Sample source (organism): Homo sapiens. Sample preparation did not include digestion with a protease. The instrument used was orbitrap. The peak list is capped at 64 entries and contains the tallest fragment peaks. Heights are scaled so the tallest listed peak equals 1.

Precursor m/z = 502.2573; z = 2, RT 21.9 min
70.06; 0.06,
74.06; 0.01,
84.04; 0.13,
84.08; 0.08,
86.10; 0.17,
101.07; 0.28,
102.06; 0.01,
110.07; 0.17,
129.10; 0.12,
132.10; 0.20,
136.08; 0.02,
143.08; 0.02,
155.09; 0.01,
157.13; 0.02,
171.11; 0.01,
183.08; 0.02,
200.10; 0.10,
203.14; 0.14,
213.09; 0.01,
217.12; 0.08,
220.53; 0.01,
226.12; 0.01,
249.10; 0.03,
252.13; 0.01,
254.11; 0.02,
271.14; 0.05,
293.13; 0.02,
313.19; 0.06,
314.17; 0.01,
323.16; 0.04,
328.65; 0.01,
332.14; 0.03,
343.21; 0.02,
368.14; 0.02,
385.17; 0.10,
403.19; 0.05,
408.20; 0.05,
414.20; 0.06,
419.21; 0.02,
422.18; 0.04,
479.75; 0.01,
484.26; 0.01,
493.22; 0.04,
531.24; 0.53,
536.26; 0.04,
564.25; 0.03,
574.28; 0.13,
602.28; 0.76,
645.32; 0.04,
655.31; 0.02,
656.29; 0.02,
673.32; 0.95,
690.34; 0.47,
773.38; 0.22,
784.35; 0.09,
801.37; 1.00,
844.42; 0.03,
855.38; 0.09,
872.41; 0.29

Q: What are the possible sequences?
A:
* HQHQAAQAL (confidence 0.99)

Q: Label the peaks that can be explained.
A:
132.10 y1
203.14 y2
403.19 b3
531.24 b4
602.28 b5
673.32 b6
801.37 b7
872.41 b8
313.19 y3-H2O
314.17 y3-NH3
249.10 b2-NH3
385.17 b3-H2O
293.13 b5-NH3^2
655.31 b6-H2O
656.29 b6-NH3
328.65 b6-NH3^2
784.35 b7-NH3
855.38 b8-NH3
645.32 a6
773.38 a7
844.42 a8
143.08 AA internal
200.10 QA internal
271.14 QAA internal
408.20 HQAA internal
84.04 imm. Q-NH3
86.10 imm. L/I
101.07 imm. Q
110.07 imm. H

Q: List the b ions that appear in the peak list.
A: b3, b4, b5, b6, b7 and b8.

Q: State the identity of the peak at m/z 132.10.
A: The signal at m/z 132.10 is annotated y1: the last residue (L), charge 1+.

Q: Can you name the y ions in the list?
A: y1 and y2.

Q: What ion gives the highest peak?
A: The annotation at m/z 801.37 is b7, which stands for the first 7 residues (HQHQAAQ), charge 1+.